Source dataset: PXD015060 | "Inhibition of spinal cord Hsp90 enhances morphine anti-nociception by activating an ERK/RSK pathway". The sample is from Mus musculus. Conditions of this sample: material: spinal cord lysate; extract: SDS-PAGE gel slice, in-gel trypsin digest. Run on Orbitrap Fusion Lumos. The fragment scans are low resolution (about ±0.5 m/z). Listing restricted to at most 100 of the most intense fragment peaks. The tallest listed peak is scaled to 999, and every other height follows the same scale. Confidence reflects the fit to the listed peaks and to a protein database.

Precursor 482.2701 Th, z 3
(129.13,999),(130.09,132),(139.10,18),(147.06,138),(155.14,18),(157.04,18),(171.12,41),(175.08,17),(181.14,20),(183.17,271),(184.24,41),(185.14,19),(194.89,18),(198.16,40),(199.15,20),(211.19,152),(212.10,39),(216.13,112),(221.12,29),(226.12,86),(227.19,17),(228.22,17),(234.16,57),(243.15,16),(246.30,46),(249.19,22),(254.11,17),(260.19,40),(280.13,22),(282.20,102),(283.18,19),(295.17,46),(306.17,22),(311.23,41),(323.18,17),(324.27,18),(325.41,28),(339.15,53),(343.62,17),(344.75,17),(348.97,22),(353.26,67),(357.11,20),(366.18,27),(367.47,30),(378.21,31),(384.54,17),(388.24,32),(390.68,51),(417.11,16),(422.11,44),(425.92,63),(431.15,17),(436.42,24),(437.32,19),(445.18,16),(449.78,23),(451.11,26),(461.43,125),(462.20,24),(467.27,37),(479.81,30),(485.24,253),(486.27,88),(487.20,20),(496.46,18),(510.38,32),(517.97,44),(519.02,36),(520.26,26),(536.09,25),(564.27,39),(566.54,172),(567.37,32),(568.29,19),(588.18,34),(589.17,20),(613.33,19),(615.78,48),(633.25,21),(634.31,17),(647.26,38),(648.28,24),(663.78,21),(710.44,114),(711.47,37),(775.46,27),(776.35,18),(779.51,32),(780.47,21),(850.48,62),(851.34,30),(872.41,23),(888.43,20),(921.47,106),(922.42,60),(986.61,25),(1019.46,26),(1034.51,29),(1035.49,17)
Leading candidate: SKPLAAS(+79.97)PKPGALK
Certainty: 99%
Modifications: phosphorylation on S7 | Elemental formula: C62H110N17O20P | Calculated monoisotopic mass: 1443.7851 Da | Intensity explained: 48% | Source protein: Microtubule-associated protein 1B (Map1b, P14873) | Protein positions: 2261-2274
Peak labels:
| m/z | ion |
|---|---|
| 147.06 | y1 |
| 260.19 | y2 |
| 388.24 | y4 |
| 485.24 | y5 |
| 710.44 | y7 |
| 1019.46 | y10 |
| 510.38 | y10^2 |
| 216.13 | b2 |
| 129.13 | y1-H2O |
| 467.27 | y5-H2O |
| 779.51 | y8-H3PO4 |
| 850.48 | y9-H3PO4 |
| 921.47 | y10-H3PO4 |
| 461.43 | y10-H3PO4^2 |
| 295.17 | b3-H2O |
| 566.54 | y12-H3PO4^2 or y11^2 |
| 486.27 | y5+i |
| 711.47 | y7+i |
| 780.47 | y8-H3PO4+i |
| 851.34 | y9-H3PO4+i |
| 922.42 | y10-H3PO4+i |